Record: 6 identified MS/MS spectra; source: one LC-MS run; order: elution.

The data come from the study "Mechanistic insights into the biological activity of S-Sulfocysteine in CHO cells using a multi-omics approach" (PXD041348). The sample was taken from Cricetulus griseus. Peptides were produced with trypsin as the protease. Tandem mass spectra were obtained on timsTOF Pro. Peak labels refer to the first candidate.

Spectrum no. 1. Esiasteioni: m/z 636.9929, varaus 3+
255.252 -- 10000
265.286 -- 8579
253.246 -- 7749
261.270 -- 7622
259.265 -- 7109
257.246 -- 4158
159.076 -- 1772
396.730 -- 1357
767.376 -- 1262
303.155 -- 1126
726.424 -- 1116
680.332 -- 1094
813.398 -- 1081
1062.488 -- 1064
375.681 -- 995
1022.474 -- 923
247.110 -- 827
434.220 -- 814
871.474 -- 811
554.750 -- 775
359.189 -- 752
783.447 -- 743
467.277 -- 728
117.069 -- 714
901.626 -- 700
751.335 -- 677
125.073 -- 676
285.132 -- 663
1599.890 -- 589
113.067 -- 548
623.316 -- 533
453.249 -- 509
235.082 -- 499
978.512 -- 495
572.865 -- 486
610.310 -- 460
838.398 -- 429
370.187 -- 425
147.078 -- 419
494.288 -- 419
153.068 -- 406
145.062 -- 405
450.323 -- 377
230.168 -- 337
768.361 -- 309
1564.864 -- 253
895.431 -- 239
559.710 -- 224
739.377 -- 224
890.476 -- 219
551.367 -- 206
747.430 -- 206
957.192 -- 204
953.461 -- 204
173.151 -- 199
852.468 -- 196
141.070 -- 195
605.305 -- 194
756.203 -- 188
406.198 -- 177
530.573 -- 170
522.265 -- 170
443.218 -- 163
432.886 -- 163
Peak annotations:
* 726.424 = y4
* 783.447 = y5
* 522.265 = b2
* 623.316 = b3
* 680.332 = b4
* 767.376 = b5
* 838.398 = b6
* 895.431 = b7
* 852.468 = y6-18
* 605.305 = b3-18
Ranking:
* (+304.21)-GC(+57.02)TGSAGGSSGSSTK(+304.21) | probable, 90%
Formula: C63[13C]14H131N19[15N]4O30S | Precursor error: +3.4 ppm | Matched intensity: 8% | Neutral mass: 1907.957 Da

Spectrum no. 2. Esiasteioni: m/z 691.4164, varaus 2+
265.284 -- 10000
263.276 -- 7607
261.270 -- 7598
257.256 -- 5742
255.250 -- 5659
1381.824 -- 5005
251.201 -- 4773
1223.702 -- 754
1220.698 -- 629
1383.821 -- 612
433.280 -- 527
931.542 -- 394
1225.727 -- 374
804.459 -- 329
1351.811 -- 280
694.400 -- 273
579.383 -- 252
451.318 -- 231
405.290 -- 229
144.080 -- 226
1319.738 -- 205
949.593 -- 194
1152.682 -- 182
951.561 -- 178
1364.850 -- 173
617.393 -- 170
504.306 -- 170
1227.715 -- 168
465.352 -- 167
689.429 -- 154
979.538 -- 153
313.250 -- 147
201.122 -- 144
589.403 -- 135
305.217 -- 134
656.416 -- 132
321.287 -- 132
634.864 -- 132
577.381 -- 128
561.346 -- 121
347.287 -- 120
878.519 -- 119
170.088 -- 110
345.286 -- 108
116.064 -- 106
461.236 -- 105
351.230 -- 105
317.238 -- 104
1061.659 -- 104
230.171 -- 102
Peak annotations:
* 451.318 = y1
* 579.383 = y2
* 694.400 = y3
* 878.519 = y5
* 433.280 = b1
* 504.306 = b2
* 617.393 = b3
* 931.542 = y6-18
* 589.403 = a3
* 1381.824 = precursor
Ranking:
* (+304.21)-QALADQK(+304.21) | probable, 90%
Formula: C48[13C]14H106N12[15N]4O18 | Precursor error: -2.9 ppm | Matched intensity: 13% | Neutral mass: 1380.818 Da

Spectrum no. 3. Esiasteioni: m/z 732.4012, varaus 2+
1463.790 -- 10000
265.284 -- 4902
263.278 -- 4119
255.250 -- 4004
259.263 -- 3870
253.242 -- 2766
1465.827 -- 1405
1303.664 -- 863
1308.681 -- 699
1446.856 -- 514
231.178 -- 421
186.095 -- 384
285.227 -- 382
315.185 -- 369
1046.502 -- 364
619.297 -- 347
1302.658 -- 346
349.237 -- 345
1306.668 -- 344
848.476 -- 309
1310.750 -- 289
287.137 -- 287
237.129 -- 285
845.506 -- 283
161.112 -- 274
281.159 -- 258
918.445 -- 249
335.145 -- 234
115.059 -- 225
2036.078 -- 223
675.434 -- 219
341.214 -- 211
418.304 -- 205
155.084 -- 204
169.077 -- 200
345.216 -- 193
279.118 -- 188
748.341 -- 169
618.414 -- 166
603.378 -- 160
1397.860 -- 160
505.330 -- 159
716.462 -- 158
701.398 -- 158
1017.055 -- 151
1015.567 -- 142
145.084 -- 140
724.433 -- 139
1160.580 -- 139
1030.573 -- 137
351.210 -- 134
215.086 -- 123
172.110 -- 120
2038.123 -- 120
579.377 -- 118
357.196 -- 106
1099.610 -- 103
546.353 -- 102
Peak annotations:
* 619.297 = y5
* 748.341 = y6
* 918.445 = y8
* 1046.502 = y9
* 546.353 = b2
* 603.378 = b3
* 716.462 = b4
* 845.506 = b5
* 1030.573 = b7
* 1463.790 = precursor
Ranking:
* (+304.21)-LQGLEANC(+57.02)VR | probable, 90%
Formula: C55[13C]7H107N17[15N]2O19S | Precursor error: -0.6 ppm | Matched intensity: 27% | Neutral mass: 1462.788 Da

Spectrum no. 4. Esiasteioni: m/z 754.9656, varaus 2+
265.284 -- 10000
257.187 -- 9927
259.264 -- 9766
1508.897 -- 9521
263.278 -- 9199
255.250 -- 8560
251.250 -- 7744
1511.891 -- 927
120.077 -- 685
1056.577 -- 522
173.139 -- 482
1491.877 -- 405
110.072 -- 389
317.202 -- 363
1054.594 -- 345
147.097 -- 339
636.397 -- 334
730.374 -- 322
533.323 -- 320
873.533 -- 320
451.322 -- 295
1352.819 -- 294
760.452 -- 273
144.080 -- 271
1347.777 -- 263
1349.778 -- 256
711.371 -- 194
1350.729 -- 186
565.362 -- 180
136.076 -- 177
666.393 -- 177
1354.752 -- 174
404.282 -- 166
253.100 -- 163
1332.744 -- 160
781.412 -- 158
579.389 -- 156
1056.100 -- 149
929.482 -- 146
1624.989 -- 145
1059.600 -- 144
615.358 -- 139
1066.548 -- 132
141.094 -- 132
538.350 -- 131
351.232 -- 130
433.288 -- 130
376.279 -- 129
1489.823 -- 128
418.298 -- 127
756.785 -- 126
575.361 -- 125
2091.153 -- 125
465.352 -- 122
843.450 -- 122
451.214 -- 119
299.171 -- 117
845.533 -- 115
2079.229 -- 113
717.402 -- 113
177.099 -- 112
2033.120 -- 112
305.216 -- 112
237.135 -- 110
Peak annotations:
* 451.322 = y1
* 565.362 = y2
* 636.397 = y3
* 404.282 = b1
* 533.323 = b2
* 760.452 = b4
* 873.533 = b5
* 305.216 = whole tag
Ranking:
* (+304.21)-VELNLANK(+304.21) | probable, 90%
Formula: C55[13C]14H119N13[15N]4O19 | Precursor error: -3.5 ppm | Matched intensity: 3% | Neutral mass: 1507.917 Da

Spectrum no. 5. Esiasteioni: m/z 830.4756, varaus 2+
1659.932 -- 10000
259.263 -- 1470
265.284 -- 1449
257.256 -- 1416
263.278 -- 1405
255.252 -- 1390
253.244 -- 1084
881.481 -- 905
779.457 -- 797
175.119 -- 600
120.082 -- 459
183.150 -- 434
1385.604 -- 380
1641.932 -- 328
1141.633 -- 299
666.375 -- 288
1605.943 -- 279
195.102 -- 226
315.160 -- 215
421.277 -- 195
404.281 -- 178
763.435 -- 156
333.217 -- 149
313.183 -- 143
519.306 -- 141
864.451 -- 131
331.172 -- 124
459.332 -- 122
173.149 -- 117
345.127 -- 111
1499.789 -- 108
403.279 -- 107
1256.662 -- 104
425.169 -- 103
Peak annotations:
* 175.119 = y1
* 881.481 = y8
* 1141.633 = y10
* 1256.662 = y11
* 404.281 = b1
* 519.306 = b2
* 666.375 = b3
* 779.457 = b4
* 864.451 = y8-17
* 1659.932 = precursor
* 120.082 = imm F
Ranking:
* (+304.21)-VDFLPPIGVENR | probable, 90%
Formula: C70[13C]7H123N17[15N]2O21 | Precursor error: +3.0 ppm | Matched intensity: 55% | Neutral mass: 1658.937 Da

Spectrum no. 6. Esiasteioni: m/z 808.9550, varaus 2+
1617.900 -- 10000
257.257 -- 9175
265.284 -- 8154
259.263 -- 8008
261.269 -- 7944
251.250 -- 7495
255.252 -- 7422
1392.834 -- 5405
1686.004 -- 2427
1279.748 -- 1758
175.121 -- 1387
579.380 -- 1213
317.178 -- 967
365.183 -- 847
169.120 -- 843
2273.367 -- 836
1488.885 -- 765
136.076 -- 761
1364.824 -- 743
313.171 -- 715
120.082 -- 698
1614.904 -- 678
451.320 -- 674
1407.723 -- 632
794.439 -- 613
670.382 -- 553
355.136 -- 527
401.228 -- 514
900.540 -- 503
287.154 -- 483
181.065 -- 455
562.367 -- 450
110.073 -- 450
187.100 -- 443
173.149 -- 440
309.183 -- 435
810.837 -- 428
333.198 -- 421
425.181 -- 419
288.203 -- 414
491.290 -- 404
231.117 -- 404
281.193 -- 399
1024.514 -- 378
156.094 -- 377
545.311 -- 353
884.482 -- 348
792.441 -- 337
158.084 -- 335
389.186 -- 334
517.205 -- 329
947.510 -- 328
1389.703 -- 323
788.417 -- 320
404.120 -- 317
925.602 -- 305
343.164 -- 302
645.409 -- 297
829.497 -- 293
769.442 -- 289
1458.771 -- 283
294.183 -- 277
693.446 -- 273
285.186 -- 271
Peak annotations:
* 175.121 = y1
* 288.203 = y2
* 670.382 = y6
* 884.482 = y8
* 491.290 = b1
* 947.510 = b5
Ranking:
* (+304.21)-WLEVDVAPDIR | probable, 90%
Formula: C68[13C]7H118N16[15N]2O21 | Precursor error: +3.7 ppm | Matched intensity: 4% | Neutral mass: 1615.895 Da